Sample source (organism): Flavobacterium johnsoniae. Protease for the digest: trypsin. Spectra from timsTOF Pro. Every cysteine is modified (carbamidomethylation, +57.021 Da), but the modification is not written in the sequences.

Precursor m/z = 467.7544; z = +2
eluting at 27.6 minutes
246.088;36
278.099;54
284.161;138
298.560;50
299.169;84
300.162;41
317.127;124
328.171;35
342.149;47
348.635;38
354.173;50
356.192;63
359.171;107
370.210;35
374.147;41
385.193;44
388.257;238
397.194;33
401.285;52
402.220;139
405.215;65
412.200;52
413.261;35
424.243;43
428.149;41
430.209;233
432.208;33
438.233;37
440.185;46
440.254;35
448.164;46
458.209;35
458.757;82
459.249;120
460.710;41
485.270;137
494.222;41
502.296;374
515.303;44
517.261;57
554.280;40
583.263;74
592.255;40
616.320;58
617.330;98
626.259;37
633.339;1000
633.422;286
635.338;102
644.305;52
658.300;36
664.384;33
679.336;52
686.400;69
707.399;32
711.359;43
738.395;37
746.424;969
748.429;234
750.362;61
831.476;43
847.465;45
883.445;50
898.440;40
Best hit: STLMNAIGK
How sure: near certain
Other candidates: none close
Mods: none | Molecular formula: C39H71N11O13S | Cleavages seen: 5 of 8 | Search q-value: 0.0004
Fragment annotation: 388.257 [y(4)], 502.296 [y(5)], 633.339 [y(6)], 746.424 [y(7)], 847.465 [y(8)], 424.243 [y(8)²⁺], 485.270 [y(5)-NH3], 616.320 [y(6)-NH3], 284.161 [b(3)-H2O], 458.757 [precursor-H2O²⁺], 459.249 [precursor-NH3²⁺], 299.169 [int. NAI], 317.127 [int. MNA], 356.192 [int. NAIG], 430.209 [int. LMNA]